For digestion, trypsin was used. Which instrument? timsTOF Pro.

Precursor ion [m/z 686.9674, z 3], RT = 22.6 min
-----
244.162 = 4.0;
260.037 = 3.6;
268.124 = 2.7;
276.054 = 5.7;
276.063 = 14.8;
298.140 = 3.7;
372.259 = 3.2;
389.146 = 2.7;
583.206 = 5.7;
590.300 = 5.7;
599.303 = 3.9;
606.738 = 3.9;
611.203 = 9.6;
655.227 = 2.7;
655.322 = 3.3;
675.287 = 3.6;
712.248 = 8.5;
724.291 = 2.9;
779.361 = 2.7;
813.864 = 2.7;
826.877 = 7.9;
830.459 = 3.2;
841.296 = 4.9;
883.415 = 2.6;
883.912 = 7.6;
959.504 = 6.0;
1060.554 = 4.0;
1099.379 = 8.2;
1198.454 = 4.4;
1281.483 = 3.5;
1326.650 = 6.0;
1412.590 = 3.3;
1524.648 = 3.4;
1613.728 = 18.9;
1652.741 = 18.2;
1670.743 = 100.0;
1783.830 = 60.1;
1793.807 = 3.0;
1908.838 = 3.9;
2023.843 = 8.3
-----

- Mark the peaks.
  y2 at 244.16; y3 at 372.26; y7 at 830.46; y8 at 959.50; y9 at 1060.55; y10^2 at 599.30; y11 at 1326.65; y14 at 1613.73; y15 at 1670.74; y16 at 1783.83; b2 at 276.06; b3 at 389.15; y10-H2O^2 at 590.30; y11-NH3^2 at 655.32; y15-H2O at 1652.74; y15-H2O^2 at 826.88; y16-H2O^2 at 883.42; y16-NH3^2 at 883.91

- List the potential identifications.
  DC(+57.02)LGGDDEHTEEEVTKPK
Probability: 99%

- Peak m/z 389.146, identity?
  The annotation at m/z 389.146 is b3, which stands for the first 3 residues (DCL), charge 1+.

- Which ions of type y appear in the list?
  y2, y3, y7, y8, y9, y10, y11, y14, y15 and y16.